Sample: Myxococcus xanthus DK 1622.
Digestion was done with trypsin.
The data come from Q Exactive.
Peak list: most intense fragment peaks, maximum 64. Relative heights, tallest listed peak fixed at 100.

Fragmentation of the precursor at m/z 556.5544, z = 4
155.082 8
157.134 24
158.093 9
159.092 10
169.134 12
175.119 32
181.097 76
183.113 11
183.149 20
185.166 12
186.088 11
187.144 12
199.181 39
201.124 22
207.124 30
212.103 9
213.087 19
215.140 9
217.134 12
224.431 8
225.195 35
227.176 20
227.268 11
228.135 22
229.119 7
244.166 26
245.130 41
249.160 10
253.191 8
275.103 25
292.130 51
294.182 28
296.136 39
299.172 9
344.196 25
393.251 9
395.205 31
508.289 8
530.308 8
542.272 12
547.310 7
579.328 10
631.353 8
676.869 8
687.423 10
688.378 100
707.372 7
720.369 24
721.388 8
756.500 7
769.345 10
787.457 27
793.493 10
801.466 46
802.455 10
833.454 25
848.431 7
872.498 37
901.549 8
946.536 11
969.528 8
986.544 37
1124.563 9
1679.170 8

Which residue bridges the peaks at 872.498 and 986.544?
For a gap of 114.046, the match is asparagine (N), with residue mass 114.043.

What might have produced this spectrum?
YQANAKATYLLNALGTHVFK
ID confidence: near certain, 99%
Runners-up: -

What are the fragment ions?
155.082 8 ?
157.134 24 ?
158.093 9 ?
159.092 10 ?
169.134 12 ?
175.119 32 ?
181.097 76 ?
183.113 11 ?
183.149 20 ?
185.166 12 ?
186.088 11 ?
187.144 12 ?
199.181 39 ?
201.124 22 ?
207.124 30 ?
212.103 9 ?
213.087 19 ?
215.140 9 ?
217.134 12 ?
224.431 8 ?
225.195 35 ?
227.176 20 ?
227.268 11 ?
228.135 22 ?
229.119 7 ?
244.166 26 ?
245.130 41 ?
249.160 10 ?
253.191 8 ?
275.103 25 b2-NH3
292.130 51 b2
294.182 28 y2
296.136 39 int(GTH)
299.172 9 int(LNA)
344.196 25 ?
393.251 9 y3
395.205 31 int(GTHV)
508.289 8 ?
530.308 8 y4
542.272 12 ?
547.310 7 ?
579.328 10 ?
631.353 8 y5
676.869 8 ?
687.423 10 ?
688.378 100 y6
707.372 7 ?
720.369 24 ?
721.388 8 ?
756.500 7 ?
769.345 10 ?
787.457 27 ?
793.493 10 ?
801.466 46 y7
802.455 10 ?
833.454 25 ?
848.431 7 b8
872.498 37 y8
901.549 8 ?
946.536 11 ?
969.528 8 y9-NH3
986.544 37 y9
1124.563 9 b10
1679.170 8 ?